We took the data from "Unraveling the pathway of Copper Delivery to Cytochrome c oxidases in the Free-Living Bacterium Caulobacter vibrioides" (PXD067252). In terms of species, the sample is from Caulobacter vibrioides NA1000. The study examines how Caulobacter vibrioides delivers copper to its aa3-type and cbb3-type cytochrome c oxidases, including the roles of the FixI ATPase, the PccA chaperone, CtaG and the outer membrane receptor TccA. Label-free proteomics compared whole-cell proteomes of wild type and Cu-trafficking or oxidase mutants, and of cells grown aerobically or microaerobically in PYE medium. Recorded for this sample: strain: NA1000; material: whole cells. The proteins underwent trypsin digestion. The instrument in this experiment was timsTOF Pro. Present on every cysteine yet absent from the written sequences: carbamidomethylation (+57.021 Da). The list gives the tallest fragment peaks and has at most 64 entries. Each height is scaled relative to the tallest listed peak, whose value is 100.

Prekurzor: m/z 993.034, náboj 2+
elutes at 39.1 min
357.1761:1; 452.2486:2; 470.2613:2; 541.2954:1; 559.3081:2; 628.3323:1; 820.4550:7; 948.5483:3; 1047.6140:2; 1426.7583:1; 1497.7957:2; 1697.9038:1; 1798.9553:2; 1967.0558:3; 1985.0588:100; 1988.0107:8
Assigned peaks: y4 (452.2486), y8 (820.4550), y9 (948.5483), y10 (1047.6140), y13 (1426.7583), y14 (1497.7957), y16 (1697.9038), y17 (1798.9553), b6 (559.3081), b4-H2O (357.1761), b5-H2O (470.2613), b6-H2O (541.2954), b7-H2O (628.3323), precursor (1985.0588)
Best candidate: SVTSLASYEVKPGLTAYAK 90%
Modified residues: none | Formula: C90H145N21O29 | Bond coverage: 8 of 18 | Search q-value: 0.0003 | Organism: Caulobacter vibrioides | Neutral mass: 1984.053 Da | Peptide ends: one end was not made by the enzyme | Residues whose order the peaks leave open: S1-V2, S4-L5, S7-E9, P12-T15, A16-K19